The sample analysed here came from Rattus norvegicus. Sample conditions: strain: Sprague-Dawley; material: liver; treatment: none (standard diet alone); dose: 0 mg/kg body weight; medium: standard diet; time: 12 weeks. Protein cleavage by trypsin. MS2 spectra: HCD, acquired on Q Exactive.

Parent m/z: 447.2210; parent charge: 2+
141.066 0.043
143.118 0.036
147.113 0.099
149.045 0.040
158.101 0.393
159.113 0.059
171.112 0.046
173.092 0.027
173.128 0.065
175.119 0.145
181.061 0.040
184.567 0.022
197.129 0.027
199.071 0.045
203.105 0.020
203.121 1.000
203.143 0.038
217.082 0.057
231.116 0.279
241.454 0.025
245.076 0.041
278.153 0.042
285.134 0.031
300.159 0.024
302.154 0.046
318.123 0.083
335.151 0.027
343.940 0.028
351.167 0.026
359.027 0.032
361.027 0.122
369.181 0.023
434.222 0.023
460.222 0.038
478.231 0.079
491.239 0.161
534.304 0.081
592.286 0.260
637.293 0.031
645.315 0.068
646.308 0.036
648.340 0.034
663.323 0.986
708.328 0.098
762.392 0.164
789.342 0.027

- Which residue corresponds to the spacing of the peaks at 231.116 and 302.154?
  The gap is 71.038, which matches alanine (A), residue mass 71.037.

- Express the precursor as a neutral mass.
  A neutral mass of 892.427 Da follows from (m/z − 1.00728) × 2.

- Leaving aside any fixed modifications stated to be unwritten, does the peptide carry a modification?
  Yes. What should be reported: carbamidomethylation on C7.

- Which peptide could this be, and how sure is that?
  MVATGVC(cam)R
Certainty: 0.99

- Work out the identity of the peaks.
  143.118: int(VA-CO) | 171.112: int(VA) | 173.092: int(AT) | 175.119: y1 | 203.121: a2 | 231.116: b2 | 302.154: b3 | 318.123: y2-NH3 | 335.151: y2 | 434.222: y3 | 460.222: b5 | 491.239: y4 | 592.286: y5 | 645.315: y6-H2O | 663.323: y6 | 762.392: y7

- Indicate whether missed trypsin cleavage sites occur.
  There are none.

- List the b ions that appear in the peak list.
  b2, b3 and b5.

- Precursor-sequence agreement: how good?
  Theoretical m/z = 447.2202, thus error = +1.7 ppm.

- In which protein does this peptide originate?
  Alcohol dehydrogenase 1 (Adh1, P06757), residues 41 to 48; number of other genes with the same peptide: 2.